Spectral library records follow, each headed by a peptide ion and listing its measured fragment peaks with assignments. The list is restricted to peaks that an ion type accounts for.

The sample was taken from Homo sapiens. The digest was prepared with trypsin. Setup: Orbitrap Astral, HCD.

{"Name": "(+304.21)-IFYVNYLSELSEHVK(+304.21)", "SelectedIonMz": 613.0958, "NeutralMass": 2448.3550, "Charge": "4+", "mz_values": [136.075, 728.431, 565.365, 418.296, 451.320, 344.227, 616.843, 941.545, 827.492, 564.320, 550.391, 330.166, 120.080, 687.443, 673.384, 110.071, 390.304, 700.437, 452.262], "intensity_values": [1000, 917, 708, 478, 457, 336, 281, 270, 247, 196, 194, 184, 183, 181, 173, 159, 159, 134, 115], "label": ["Imm-Y", "b3+", "b2+", "b1+", "y1+", "y3++", "y8++", "b5+", "b4+", "y7-H2O++", "y2+", "LSE internal", "Imm-F", "y3+", "y9++", "Imm-H", "a1+", "a3+", "y5++"]}
Match confidence: confident, 99%

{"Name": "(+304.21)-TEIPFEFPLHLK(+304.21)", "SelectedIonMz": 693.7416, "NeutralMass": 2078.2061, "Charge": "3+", "mz_values": [648.386, 451.320, 535.309, 620.391, 110.071, 120.081, 564.402, 351.235, 1021.555], "intensity_values": [1000, 815, 571, 498, 310, 296, 269, 254, 200], "label": ["b3+", "y1+", "b2+", "a3+", "Imm-H", "Imm-F", "y2+", "y3++", "b6+"]}
Match confidence: confident, 98%

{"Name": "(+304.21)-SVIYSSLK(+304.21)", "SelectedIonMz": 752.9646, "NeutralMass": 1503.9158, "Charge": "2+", "mz_values": [491.315, 738.471, 392.244, 463.320, 604.399, 651.438, 576.402, 451.318, 564.400, 743.952, 901.531, 305.217, 473.301, 136.075], "intensity_values": [1000, 566, 549, 397, 351, 326, 281, 235, 218, 216, 207, 168, 163, 159], "label": ["b2+", "y4+", "b1+", "a2+", "b3+", "y3+", "a3+", "y1+", "y2+", "precursor-H2O++", "y5+", "intact tag", "b2-H2O+", "Imm-Y"]}
Match confidence: confident, 99%

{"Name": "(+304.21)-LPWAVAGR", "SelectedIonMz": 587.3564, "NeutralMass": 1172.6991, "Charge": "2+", "mz_values": [756.412, 418.297, 355.176, 772.463, 390.303, 175.119, 305.214, 454.246, 215.113, 402.245, 158.092, 701.427, 525.284, 286.150, 659.360, 739.391, 303.178, 112.086, 157.109, 232.139, 871.539], "intensity_values": [1000, 923, 466, 306, 281, 269, 248, 239, 174, 169, 151, 147, 134, 117, 112, 105, 96, 84, 69, 66, 53], "label": ["y7+", "b1+", "PWA internal", "b4+", "a1+", "y1+", "intact tag", "PWAV internal", "y2-NH3+", "y4+", "y1-NH3+", "b3+", "PWAVA internal", "y3-NH3+", "y6+", "y7-NH3+", "y3+", "Imm-R-NH3", "y1-H2O+", "y2+", "b5+"]}
Match confidence: confident, 99%